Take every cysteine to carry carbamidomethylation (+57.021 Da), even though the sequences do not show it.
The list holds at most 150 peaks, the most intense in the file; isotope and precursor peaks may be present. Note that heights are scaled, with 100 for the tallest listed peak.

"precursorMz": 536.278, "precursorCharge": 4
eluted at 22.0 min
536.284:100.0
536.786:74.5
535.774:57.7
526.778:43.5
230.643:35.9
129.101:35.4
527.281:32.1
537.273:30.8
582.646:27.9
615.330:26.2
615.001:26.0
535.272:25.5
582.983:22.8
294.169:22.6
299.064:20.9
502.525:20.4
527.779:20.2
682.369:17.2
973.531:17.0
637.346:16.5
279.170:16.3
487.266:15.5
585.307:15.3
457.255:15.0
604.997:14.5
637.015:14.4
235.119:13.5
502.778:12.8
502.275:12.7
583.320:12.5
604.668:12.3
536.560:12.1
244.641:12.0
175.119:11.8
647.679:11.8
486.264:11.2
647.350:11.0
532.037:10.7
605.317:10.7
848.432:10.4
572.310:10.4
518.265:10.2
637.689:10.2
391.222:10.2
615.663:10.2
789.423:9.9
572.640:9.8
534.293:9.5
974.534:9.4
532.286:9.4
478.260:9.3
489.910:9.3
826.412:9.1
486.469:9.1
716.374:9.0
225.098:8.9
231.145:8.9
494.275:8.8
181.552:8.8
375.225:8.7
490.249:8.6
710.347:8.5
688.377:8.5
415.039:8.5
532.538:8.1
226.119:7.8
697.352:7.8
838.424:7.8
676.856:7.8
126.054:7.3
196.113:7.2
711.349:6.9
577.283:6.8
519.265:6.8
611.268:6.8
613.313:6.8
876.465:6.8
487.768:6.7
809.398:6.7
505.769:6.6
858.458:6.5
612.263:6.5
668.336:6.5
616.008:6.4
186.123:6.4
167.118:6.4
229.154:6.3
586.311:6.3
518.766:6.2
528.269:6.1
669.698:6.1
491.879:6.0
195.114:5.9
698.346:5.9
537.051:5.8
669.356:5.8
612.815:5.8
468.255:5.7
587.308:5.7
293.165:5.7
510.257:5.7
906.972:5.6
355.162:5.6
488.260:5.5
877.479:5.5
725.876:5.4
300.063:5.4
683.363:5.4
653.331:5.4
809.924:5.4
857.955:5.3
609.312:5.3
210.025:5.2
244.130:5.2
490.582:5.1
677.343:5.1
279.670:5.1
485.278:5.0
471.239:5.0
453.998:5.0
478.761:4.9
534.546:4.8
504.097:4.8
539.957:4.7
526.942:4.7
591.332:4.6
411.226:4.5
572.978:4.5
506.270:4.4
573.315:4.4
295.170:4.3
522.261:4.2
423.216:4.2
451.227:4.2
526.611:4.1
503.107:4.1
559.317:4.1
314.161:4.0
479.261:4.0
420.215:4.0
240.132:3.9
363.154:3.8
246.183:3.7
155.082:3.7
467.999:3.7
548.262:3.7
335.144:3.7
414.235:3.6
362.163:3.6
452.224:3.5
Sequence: GKPQGPPQQGGHPPPPQGRPQ, probability 99%
Molecular formula: C93H144N32O27
Calculated mass: 2141.0879 Da
Explained intensity: 18%
Bonds covered: 12 of 20
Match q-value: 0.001
Source protein: Salivary acidic proline-rich phosphoprotein 1/2 (PRH1, P02810)
Organism: Homo sapiens
Neutral mass: 2141.083 Da
Order not shown by the fragments: G1-K2, P3-G5, P7-Q8, G11-H12, G18-R19, P20-Q21
What each peak is: b(2) 186.123; b(5)-17^2 226.119; y(2) 244.130; y(5)^2 293.165; b(5)-17 451.227; y(4) 457.255; b(5) 468.255; y(9)^2 487.266; y(9)^2 13C 487.768; b(10)^2 488.260; y(15)^3 526.611; y(15)^3 13C 526.942; precursor^4 536.284; y(5) 585.307; y(5) 13C 586.311; y(12)^2 612.815; y(12)^2 13C 613.313; y(13)-17^2 668.336; y(13)^2 676.856; y(6) 682.369; y(8) 876.465; y(9) 973.531; y(9) 13C 974.534

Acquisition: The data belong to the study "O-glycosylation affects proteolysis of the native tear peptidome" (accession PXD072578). Species of origin: Homo sapiens. These are peptides measured without any protease digest. How were the spectra acquired? On Orbitrap Eclipse, using HCD.